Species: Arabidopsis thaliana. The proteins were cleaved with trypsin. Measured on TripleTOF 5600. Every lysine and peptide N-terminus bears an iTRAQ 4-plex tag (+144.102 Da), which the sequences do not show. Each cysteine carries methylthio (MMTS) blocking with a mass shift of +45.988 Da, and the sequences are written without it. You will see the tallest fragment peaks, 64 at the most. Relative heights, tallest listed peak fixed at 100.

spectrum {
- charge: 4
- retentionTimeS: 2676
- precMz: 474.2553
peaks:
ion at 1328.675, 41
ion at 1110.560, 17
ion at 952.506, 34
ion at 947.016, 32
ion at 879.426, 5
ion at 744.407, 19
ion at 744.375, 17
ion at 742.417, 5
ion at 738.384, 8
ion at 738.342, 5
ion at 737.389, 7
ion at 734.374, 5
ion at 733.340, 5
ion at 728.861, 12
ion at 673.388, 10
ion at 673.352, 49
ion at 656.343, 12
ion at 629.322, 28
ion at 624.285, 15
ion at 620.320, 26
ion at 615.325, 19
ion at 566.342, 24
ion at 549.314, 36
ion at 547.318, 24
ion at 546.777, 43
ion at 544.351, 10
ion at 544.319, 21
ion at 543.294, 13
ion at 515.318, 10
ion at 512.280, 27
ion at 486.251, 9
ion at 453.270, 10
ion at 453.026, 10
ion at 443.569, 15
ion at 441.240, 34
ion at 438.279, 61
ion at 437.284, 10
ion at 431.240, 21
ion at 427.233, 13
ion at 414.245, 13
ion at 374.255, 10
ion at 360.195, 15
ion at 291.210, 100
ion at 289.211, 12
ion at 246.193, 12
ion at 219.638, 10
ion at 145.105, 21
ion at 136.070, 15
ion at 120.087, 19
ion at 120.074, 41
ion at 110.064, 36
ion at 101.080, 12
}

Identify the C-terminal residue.
Lysine (K).

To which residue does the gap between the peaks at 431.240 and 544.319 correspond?
That is a gap of 113.079, so it matches leucine or isoleucine (L/I) (residue mass 113.084).

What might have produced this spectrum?
SQALEAHAASFAQFK
ID confidence: 99%

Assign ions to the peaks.
y1 (291.210) | b2 (360.195) | y6-H2O 2+ (427.233) | b3 (431.240) | y2 (438.279) | b7 2+ (441.240) | b9 2+ (512.280) | b4 (544.319) | b10-H2O 2+ (546.777) | y3-NH3 (549.314) | y3 (566.342) | b11-H2O 2+ (620.320) | b11 2+ (629.322) | b5-NH3 (656.343) | b5 (673.352) | b13 2+ (728.861) | b6 (744.407) | b8 (952.506) | b10 (1110.560) | b12 (1328.675)

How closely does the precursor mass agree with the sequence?
Expected m/z 474.2570; deviation -3.6 ppm.

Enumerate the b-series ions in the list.
b2, b3, b4, b5, b6, b7, b8, b9, b10, b11, b12 and b13.

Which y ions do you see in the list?
y1, y2 and y3.

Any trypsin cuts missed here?
None.